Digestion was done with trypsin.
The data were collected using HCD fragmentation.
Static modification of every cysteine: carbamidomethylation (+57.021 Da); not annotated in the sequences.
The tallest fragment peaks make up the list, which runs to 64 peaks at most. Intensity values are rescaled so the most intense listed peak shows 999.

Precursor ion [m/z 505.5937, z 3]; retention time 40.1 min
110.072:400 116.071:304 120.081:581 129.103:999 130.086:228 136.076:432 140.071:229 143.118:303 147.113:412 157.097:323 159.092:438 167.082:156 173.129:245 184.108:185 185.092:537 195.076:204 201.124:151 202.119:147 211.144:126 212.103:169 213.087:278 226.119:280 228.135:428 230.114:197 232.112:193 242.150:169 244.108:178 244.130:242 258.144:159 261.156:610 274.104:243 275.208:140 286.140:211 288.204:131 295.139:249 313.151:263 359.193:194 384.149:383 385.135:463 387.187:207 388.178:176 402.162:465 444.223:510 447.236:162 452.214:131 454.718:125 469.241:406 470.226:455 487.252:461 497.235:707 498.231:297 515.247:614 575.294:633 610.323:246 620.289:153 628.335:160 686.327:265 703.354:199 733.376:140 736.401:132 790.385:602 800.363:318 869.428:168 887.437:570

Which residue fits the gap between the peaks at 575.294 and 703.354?
Delta = 128.060; match: glutamine (Q) (residue mass 128.059).

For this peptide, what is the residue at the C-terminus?
Lysine (K)

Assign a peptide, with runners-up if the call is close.
1. QTDGIIPSQAGWNK, probability 0.99

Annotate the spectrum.
y1-18 = 129.10, b5-18 = 497.24, y5 = 575.29, b5 = 515.25, y2 = 261.16, y7 = 790.39, y8 = 887.44, PS internal = 185.09, y8(2+) = 444.22, b4 = 402.16, b4-17 = 385.14, a5 = 487.25, imm. W = 159.09, y1 = 147.11, b4-18 = 384.15, PS-28 internal = 157.10, b2-17 = 213.09, y6-17 = 686.33, PSQ internal = 313.15, PSQ-18 internal = 295.14, b6-18 = 610.32, TDG internal = 274.10, y2-17 = 244.13, y1-17 = 130.09, DGI internal = 286.14, y7-17(2+) = 387.19, y6 = 703.35, b2 = 230.11, GW internal = 244.11, b2-18 = 212.10, y8-18 = 869.43, y3 = 447.24, b6 = 628.34, PS-18 internal = 167.08, a2 = 202.12, IP internal = 211.14

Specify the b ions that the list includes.
b2, b4, b5 and b6.